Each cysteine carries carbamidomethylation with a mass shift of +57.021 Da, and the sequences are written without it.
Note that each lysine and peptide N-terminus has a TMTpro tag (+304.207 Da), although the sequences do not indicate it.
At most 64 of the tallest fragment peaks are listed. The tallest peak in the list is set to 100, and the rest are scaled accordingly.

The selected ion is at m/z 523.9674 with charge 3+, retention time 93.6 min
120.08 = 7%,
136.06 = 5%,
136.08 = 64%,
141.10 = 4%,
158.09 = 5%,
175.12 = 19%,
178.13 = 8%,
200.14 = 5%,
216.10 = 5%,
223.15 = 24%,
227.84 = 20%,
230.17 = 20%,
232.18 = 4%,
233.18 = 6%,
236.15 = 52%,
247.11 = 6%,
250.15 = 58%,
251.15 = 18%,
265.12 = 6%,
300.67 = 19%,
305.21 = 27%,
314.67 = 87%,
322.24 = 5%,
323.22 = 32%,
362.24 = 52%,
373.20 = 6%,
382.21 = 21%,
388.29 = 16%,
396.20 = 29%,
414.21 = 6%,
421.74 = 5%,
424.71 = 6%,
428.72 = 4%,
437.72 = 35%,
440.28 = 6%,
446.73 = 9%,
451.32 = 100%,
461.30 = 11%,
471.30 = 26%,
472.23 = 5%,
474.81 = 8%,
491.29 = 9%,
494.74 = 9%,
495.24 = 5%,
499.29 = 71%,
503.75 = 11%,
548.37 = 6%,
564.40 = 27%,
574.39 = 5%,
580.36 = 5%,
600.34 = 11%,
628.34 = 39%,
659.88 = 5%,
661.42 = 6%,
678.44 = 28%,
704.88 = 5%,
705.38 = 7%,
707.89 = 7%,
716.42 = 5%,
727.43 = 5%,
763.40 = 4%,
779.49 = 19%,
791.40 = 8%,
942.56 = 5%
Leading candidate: GHEYTNIK (99%)
PTMs: only the fixed ones | Monoisotopic mass: 1568.8808 Da | Error: -0.3 ppm | Intensity explained: 65% | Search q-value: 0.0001 | From protein: Tyrosine-protein phosphatase non-receptor type 11 (PTPN11, Q06124) | Position in protein: 539-546 | Protein's organism: Homo sapiens | Residues the ladder does not order: none
Fragment matches:
136.08,imm. Y
216.10,int TN
247.11,int YT-H2O
250.15,b2(2+)
265.12,int YT
305.21,whole tag
314.67,b3(2+)
362.24,b1
396.20,b4(2+)
437.72,b5-H2O(2+)
446.73,b5(2+)
451.32,y1
471.30,a2
494.74,b6-H2O(2+)
495.24,b6-NH3(2+)
499.29,b2
503.75,b6(2+)
564.40,y2
600.34,a3
628.34,b3
661.42,y3-NH3
678.44,y3
763.40,a4
779.49,y4
791.40,b4
942.56,y5

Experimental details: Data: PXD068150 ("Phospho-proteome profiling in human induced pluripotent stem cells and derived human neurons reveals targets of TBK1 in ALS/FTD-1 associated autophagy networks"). The sample originates from Homo sapiens. Sample details: method: TMTpro 18-plex, Orbitrap HCD MS2. Digestion protease: trypsin. How were the ions fragmented? By HCD.